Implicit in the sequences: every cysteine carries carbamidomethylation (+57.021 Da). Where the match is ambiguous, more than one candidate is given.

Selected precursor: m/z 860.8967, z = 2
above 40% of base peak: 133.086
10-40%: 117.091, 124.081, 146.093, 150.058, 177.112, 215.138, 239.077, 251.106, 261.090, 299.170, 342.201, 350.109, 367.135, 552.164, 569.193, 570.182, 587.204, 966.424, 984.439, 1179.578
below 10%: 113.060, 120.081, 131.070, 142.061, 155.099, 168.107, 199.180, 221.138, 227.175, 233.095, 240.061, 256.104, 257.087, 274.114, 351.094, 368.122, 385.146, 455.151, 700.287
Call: [+27.9949]-NNQSDIVNAIMELTM
Conf.: highly likely
Theoretical neutral mass: 1719.7808 Da
Precursor error: -1.1 ppm
Matched intensity: 39%
Observed mass: 1719.779 Da
Stretches of unproven order: N1-N2, S4-D5, V7-A9, I10-L13
Marked peaks:
y1	150.058
y2-H2O	233.095
b2-H2O	239.077
b2-NH3	240.061
y2	251.106
b2	257.087
internal NAI	299.170
b3-H2O	367.135
b3-NH3	368.122
b3	385.146
b4-NH3	455.151
b5-H2O	569.193
b5-NH3	570.182
b5	587.204
b6	700.287
b9-H2O	966.424
b9	984.439

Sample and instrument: The study's record names Spodoptera frugiperda and Trichoplusia ni. Sample conditions: strain: Sf21; material: cells; extract: tryptic peptides, high pH reversed-phase prefractionated; method: MaxQuant Andromeda peak list, HCD FTMS. The proteins underwent trypsin digestion. Fragments with a clear isotope pattern were recalculated as singly charged ions.